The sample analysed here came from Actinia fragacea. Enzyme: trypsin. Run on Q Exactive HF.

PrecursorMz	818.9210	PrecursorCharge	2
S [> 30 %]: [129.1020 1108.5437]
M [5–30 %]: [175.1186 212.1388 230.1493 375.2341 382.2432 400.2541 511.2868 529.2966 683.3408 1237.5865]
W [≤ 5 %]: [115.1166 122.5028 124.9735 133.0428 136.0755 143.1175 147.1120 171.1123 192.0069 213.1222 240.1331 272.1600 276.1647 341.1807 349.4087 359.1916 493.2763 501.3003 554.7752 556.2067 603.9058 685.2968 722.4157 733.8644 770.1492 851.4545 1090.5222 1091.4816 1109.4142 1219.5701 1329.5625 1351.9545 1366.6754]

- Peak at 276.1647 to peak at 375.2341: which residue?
  They sit 99.0694 apart, and that matches valine (V) (residue mass 99.0684).

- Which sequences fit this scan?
  GLTKEPC[Carbamidomethyl]EFTVVTR - near certain, 99%

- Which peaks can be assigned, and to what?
  imm. C(cam) (133.04), a_2 (143.12), b_2 (171.11), y_1 (175.12), internal-TK-H2O (212.14), internal-TK (230.15), b_3 (272.16), y_2 (276.16), internal-TKE-H2O (341.18), internal-TKE (359.19), y_3 (375.23), b_4-H2O (382.24), b_4 (400.25), a_5 (501.30), b_5-H2O (511.29), b_5 (529.30), y_9++ (554.78), y_11++ (683.34), y_6 (722.42), y_12++ (733.86), y_7 (851.45), y_9-H2O (1090.52), y_9 (1108.54), y_10-H2O (1219.57), y_10 (1237.59)

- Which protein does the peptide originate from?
  Filamin-A-like (LOC116305872, A0A6P8IWE9, Actinia tenebrosa), residues 1629 to 1642.

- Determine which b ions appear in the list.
  b2, b3, b4 and b5.